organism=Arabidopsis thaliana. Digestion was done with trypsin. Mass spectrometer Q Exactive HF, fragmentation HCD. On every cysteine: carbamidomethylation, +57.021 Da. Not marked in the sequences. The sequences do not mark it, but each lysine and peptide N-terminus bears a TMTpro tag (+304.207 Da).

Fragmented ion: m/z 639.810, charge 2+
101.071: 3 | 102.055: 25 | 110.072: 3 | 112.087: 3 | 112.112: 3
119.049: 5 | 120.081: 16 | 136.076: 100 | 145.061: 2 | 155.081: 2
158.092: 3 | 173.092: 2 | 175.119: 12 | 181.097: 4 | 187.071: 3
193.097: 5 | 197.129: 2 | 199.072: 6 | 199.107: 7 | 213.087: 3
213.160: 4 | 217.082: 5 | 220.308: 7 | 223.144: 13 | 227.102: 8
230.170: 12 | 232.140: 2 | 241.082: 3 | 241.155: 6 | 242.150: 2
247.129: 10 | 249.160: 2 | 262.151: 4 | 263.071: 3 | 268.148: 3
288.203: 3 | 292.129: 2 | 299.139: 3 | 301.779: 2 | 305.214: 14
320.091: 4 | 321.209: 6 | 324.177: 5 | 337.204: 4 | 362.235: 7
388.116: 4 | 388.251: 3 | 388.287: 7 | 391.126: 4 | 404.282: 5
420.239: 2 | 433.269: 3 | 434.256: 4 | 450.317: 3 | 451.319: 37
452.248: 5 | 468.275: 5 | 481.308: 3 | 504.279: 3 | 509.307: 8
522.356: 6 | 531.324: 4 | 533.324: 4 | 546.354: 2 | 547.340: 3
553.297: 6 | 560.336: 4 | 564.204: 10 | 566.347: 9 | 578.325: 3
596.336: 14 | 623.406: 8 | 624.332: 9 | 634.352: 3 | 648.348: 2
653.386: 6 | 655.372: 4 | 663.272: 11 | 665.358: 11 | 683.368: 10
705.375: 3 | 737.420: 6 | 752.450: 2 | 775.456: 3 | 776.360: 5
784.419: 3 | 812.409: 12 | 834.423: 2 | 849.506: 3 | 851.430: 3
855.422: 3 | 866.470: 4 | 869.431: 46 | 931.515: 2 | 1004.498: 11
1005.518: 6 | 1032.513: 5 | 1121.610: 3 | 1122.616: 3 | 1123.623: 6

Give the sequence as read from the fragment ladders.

Precursor m/z 639.810 at 2+ works out to 1277.605 Da neutral mass.

For the b series, read from the N-terminus and start from a proton (1.007):
b1 362.235: +361.228 = G with the terminal +304.21
b2 509.307: +147.072 = F
b3 596.336: +87.029 = S
b4 683.368: +87.032 = S
b5 812.409: +129.041 = E
b6 869.431: +57.022 = G
From the last b ion to the whole peptide (MH+, less water): 391.17 = a stretch that the mass alone does not identify

So far the sequence reads GFSSEG{391.17}, with masses in place of the unread parts.

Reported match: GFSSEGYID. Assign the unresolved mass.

391.17 = YID (calculated 391.174)
Whole peptide: calculated 1277.610 Da, measured 1277.605.

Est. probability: 99%
Interpreted peaks: 136.076 imm. Y | 869.431 b6 | 102.055 imm. E | 120.081 imm. F | 596.336 b3 | 305.214 tag ion | 812.409 b5 | 665.358 b4-H2O | 683.368 b4 | 247.129 y2 | 509.307 b2 | 362.235 b1 | 655.372 a4 | 578.325 b3-H2O | 784.419 a5 | 481.308 a2